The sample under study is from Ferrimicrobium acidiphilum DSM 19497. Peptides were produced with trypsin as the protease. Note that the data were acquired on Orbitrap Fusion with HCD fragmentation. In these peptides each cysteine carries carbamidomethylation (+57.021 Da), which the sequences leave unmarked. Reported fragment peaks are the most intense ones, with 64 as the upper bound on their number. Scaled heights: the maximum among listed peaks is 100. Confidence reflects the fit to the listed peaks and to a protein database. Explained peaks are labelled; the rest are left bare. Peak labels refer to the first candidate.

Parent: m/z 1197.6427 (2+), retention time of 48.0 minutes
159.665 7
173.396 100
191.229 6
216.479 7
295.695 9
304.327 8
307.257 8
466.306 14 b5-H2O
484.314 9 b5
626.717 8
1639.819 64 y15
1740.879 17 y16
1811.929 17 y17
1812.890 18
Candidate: SVALLVATPEETPIEEALDLAGR
Probability correct: 0.60
Observed mass: 2393.271 Da